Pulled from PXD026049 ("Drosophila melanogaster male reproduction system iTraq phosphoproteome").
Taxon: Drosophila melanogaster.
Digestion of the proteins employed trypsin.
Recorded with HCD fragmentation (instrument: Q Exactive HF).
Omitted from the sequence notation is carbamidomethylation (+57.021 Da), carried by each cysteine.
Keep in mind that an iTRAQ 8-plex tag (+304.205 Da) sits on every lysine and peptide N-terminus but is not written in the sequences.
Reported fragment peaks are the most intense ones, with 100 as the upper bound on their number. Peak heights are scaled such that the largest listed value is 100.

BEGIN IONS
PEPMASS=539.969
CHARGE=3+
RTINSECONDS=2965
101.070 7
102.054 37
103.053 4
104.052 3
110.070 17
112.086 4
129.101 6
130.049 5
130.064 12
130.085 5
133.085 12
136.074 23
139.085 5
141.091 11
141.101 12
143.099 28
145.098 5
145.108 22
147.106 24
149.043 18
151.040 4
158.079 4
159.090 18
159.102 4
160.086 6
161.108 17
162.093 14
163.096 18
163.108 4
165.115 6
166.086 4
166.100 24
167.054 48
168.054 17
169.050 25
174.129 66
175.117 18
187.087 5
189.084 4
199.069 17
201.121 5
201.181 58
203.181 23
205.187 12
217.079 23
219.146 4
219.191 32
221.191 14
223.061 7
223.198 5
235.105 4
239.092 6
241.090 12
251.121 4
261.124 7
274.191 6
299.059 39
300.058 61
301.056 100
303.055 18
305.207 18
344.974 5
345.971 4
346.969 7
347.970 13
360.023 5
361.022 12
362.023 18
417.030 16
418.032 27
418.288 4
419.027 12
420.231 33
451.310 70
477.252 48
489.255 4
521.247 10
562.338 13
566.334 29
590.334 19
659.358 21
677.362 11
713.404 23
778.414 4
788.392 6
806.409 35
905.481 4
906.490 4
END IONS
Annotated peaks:
mz,ion
451.31,y1 +K
566.33,y2 +D
713.40,y3 +F
420.23,b1 +D
477.25,b2 +G
590.33,b3 +I
677.36,b4 +S
806.41,b5 +E
905.48,b6 +V
659.36,b4-H2O
788.39,b5-H2O
562.34,a3
778.41,a5
102.05,imm. E
305.21,intact tag
906.49,b6 13C
Sequences that fit: {"DGISEVFDK": "99%"}
Mods: only the fixed ones
Chemical formula: C58[13C]14H116N16[15N]2O23
Cleavages seen: 8 of 8
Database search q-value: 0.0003
Protein: Aconitate hydratase, mitochondrial (mAcon1, Q9VIE8)
Protein positions: 438-446
Organism: Drosophila melanogaster
Neutral mass: 1616.885 Da
Order not shown by the fragments: none